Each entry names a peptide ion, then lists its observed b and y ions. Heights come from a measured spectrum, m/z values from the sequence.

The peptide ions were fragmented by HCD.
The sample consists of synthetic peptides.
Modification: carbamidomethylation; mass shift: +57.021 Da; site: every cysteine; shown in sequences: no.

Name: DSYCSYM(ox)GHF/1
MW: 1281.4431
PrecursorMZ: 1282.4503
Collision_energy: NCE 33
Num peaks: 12
303.1452 999 y2
360.1666 755 y3
366.1296 99 b3
507.2020 348 y4
526.1602 114 b4
613.1923 111 b5
670.2654 186 y5
757.2974 176 y6
776.2556 42 b6
917.3281 85 y7
1080.3914 44 y8
1117.3713 65 b9

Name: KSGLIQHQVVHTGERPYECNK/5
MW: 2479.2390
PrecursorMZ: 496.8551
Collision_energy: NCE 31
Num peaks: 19
147.1128 553 y1
216.1343 109 b2
382.7243 124 b7(2+)
386.2398 178 b4
446.7536 201 b8(2+)
464.2104 161 y11(3+)
496.2878 212 b9(2+)
499.3239 193 b5
530.2560 99 y13(3+)
545.8220 200 b10(2+)
576.7587 477 y9(2+)
618.6285 653 y15(3+)
627.2826 999 y10(2+)
695.8121 307 y11(2+)
699.0095 245 y17(3+)
736.7042 171 y18(3+)
745.3463 198 y12(2+)
794.8805 193 y13(2+)
858.9097 261 y14(2+)

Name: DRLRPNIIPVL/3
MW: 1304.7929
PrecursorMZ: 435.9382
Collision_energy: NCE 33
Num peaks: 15
132.1019 388 y1
231.1703 3 y2
272.1353 6 b2
328.2231 7 y3
376.7117 109 b6(2+)
385.2194 3 b3
433.2538 583 b7(2+)
489.7958 999 b8(2+)
538.3222 494 b9(2+)
541.3205 8 b4
587.8564 270 b10(2+)
752.4162 3 b6
865.5002 7 b7
978.5844 9 b8
1075.6371 4 b9

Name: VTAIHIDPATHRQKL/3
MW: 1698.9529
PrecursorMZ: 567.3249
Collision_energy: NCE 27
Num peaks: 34
132.1019 12 y1
201.1234 100 b2
260.1969 16 y2
272.1605 74 b3
341.2114 33 y5(2+)
375.7109 9 b7(2+)
385.2445 33 b4
388.2554 8 y3
391.7352 51 y6(2+)
424.2372 13 b8(2+)
427.2538 13 y7(2+)
475.7802 999 y8(2+)
510.2797 7 b10(2+)
522.3035 79 b5
533.2936 71 y9(2+)
544.3566 32 y4
589.8356 173 y10(2+)
635.3875 30 b6
656.8597 8 b12(2+)
658.3651 527 y11(2+)
681.4155 53 y5
714.9072 130 y12(2+)
720.8890 7 b13(2+)
750.4145 666 b7
750.4257 666 y13(2+)
782.4631 49 y6
784.9364 12 b14(2+)
800.9495 157 y14(2+)
853.5002 9 y7
918.5043 16 b9
950.5530 85 y8
1019.5520 4 b10
1065.5800 36 y9
1178.6641 14 y10

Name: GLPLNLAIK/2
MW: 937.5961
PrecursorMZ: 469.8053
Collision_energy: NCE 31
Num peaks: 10
147.1128 83 y1
171.1128 71 b2
260.1969 28 y2
268.1656 9 b3
331.2340 27 y3
384.7525 999 y7(2+)
444.3181 20 y4
558.3610 148 y5
671.4450 143 y6
768.4978 262 y7

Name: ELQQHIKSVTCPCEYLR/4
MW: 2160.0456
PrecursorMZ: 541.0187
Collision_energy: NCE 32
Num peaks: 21
175.1190 347 y1
243.1339 77 b2
288.2030 152 y2
371.1925 32 b3
419.1998 742 y6(2+)
439.2481 57 b7(2+)
442.2274 30 b11(3+)
451.2664 630 y3
482.7642 19 b8(2+)
532.2984 156 b9(2+)
580.3090 999 y4
582.8222 139 b10(2+)
636.3100 104 b5
662.8375 151 b11(2+)
711.3639 54 b12(2+)
740.3396 439 y5
749.3940 97 b6
763.3787 51 y12(2+)
837.3923 601 y6
877.4890 20 b7
937.4322 21 b15(2+)

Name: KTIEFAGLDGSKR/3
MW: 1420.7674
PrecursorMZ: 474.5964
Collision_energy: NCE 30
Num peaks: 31
175.1190 149 y1
195.6266 29 y3(2+)
224.1373 325 y4(2+)
230.1499 46 b2
236.6419 14 b4(2+)
281.6508 199 y5(2+)
303.2139 40 y2
338.1928 150 y6(2+)
343.2340 25 b3
345.6947 69 b6(2+)
366.7036 271 y7(2+)
374.2054 57 b7(2+)
390.2459 39 y3
402.2221 93 y8(2+)
447.2674 560 y4
472.2766 109 b4
475.7563 235 y9(2+)
540.2776 260 y10(2+)
562.2944 999 y5
596.8196 298 y11(2+)
619.3450 247 b5
647.3435 416 y12(2+)
675.3784 138 y6
690.3821 91 b6
732.3999 499 y7
747.4036 517 b7
803.4370 212 y8
860.4876 37 b8
950.5054 153 y9
975.5146 47 b9
1079.5480 123 y10

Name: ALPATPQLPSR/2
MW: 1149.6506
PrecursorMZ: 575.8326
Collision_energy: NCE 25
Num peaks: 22
175.1190 1 y1
185.1284 33 b2
262.1510 1 y2
282.1812 8 b3
300.6768 1 y5(2+)
349.2032 17 y6(2+)
353.2183 8 b4
359.2037 18 y3
399.7271 32 y7(2+)
435.2456 1 y8(2+)
454.2660 19 b5
472.2878 6 y4
483.7720 999 y9(2+)
540.3140 8 y10(2+)
551.3188 1 b6
600.3464 4 y5
679.3774 1 b7
697.3992 134 y6
792.4614 2 b8
798.4468 41 y7
869.4839 17 y8
966.5367 62 y9

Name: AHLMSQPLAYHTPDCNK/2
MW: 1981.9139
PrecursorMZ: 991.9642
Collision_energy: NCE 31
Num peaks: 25
209.1033 961 b2
261.1557 28 y2
322.1874 999 b3
421.1864 138 y3
453.2278 162 b4
536.2133 55 y4
540.2599 105 b5
633.2661 593 y5
668.3185 214 b6
734.3138 219 y6
765.3712 29 b7
871.3727 148 y7
878.4553 48 b8
887.9162 60 y15(2+)
949.4924 65 b9
956.4456 50 y16(2+)
1034.4360 129 y8
1105.4731 98 y9
1112.5558 51 b10
1249.6146 57 b11
1315.6100 458 y11
1350.6624 41 b12
1530.7006 132 y13
1661.7411 125 y14
1774.8251 67 y15

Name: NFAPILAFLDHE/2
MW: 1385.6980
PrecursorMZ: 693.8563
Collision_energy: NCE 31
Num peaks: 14
148.0604 38 y1
262.1186 999 b2
285.1194 136 y2
333.1557 839 b3
366.1716 47 y6(2+)
400.1463 376 y3
513.2303 322 y4
527.7820 115 y9(2+)
660.2988 354 y5
731.3359 306 y6
844.4199 256 y7
957.5040 81 y8
1054.5568 647 y9
1125.5939 148 y10

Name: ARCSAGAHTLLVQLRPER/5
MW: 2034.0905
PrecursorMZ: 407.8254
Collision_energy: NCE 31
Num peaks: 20
175.1190 494 y1
194.5917 46 b3(2+)
228.1455 122 b2
238.1077 51 b4(2+)
335.7034 78 y5(2+)
388.1761 92 b3
399.7327 331 y6(2+)
401.2143 220 y3
406.1850 109 b8(2+)
449.2669 429 y7(2+)
454.6053 260 y11(3+)
456.7089 190 b9(2+)
475.2082 282 b4
497.2914 275 y13(3+)
505.8089 408 y8(2+)
520.9705 108 y14(3+)
562.3510 497 y9(2+)
612.8748 999 y10(2+)
674.3039 58 b7
681.4042 131 y11(2+)

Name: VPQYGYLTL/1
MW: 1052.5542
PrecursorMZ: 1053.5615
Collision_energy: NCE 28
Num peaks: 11
197.1284 119 b2
233.1496 75 y2
325.1870 346 b3
488.2504 439 b4
545.2719 367 b5
708.3351 933 b6
729.3818 242 y6
821.4192 999 b7
857.4404 63 y7
922.4669 307 b8
954.4931 717 y8

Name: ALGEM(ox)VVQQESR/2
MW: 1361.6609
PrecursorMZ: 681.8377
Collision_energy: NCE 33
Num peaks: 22
175.1190 86 y1
185.1284 268 b2
242.1499 175 b3
262.1510 318 y2
371.1925 78 b4
373.6932 11 y6(2+)
391.1936 185 y3
496.7451 95 y8(2+)
518.2279 54 b5
519.2521 376 y4
589.7772 14 y10(2+)
617.2963 67 b6
646.3192 38 y11(2+)
647.3107 859 y5
716.3647 30 b7
746.3792 999 y6
844.4233 7 b8
845.4476 568 y7
972.4819 8 b9
992.4830 223 y8
1121.5255 32 y9
1178.5470 266 y10